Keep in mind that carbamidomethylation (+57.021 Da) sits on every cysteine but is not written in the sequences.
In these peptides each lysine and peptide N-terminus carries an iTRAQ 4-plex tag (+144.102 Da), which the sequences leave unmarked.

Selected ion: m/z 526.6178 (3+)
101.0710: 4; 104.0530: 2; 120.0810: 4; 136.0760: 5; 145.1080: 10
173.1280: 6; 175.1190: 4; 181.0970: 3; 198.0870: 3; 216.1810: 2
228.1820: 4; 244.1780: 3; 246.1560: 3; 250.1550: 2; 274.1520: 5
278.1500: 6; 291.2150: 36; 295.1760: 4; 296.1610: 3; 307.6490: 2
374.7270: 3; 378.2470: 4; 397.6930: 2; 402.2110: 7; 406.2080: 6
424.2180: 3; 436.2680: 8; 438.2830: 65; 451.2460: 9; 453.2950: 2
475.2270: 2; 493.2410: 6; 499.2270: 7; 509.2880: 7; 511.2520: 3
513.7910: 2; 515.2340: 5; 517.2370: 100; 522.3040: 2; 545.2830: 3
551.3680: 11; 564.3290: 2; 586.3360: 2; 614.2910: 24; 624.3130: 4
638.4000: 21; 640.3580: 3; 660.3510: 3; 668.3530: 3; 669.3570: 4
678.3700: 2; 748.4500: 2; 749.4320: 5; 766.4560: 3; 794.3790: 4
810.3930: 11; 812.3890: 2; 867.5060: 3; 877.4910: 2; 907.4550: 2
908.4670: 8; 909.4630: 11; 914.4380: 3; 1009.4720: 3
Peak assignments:
- y1 +K, 291.2150
- y2 +F, 438.2830
- y3 +I, 551.3680
- y4 +S, 638.4000
- y5 +Q, 766.4560
- y6 +T, 867.5060
- b1 +E, 274.1520
- b2 +Q, 402.2110
- b3 +D, 517.2370
- b4 +P, 614.2910
- b6 +PT, 812.3890
- y5-H2O, 748.4500
- y5-NH3, 749.4320
- y5-H2O++, 374.7270
- y8-H2O++, 522.3040
- b3-H2O, 499.2270
- b6-H2O, 794.3790
- b8-H2O, 1009.4720
- a1, 246.1560
- internal PPT-H2O, 278.1500
- internal PPT, 296.1610
- internal PPTQ, 424.2180
- internal PPTQS, 511.2520
- immonium Q, 101.0710
- immonium F, 120.0810
- tag ion, 145.1080
Ranking:
  EQDPPTQSIFK - 99%
Modified residues: only the fixed ones | Elemental formula: C65[13C]6H112N16[15N]2O22 | Bond coverage: 10 of 10 | Protein: Coiled coil domain containing 200 (Ccdc200, A0A1B0GSX1) | Location: 98-108 | Taxon: Mus musculus | Stretches of unproven order: none

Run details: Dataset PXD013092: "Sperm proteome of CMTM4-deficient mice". The analysed material came from Mus musculus. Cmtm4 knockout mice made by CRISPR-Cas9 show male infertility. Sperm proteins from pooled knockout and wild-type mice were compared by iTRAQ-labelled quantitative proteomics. The sample: material: sperm; itraq mix: Cmtm4 knockout and wild type. Protease for the digest: trypsin. Data were collected on Q Exactive.